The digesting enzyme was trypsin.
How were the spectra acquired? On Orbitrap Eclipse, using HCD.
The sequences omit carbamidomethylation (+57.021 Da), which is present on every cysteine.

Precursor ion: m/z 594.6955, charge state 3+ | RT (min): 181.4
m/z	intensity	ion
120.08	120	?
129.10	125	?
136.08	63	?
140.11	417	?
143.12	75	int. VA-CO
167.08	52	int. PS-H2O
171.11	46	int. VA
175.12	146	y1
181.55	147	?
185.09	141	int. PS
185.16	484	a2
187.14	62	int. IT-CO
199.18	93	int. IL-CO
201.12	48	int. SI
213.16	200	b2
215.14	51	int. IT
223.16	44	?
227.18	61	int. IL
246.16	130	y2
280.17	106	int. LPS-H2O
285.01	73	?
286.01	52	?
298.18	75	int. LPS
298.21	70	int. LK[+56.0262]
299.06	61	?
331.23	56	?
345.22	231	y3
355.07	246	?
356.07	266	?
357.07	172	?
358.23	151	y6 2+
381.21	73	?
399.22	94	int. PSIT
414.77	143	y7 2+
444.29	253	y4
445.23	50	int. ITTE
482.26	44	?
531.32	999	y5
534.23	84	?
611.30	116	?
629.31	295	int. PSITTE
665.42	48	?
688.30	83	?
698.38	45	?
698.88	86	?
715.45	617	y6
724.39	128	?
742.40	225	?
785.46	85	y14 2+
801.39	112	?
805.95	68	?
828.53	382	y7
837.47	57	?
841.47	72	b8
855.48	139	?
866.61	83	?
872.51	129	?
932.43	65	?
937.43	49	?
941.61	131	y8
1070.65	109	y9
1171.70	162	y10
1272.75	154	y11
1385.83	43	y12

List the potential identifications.
VLPSITTEILK[+56.0262]SVVAR
Probability: 90%
Other contenders: n/a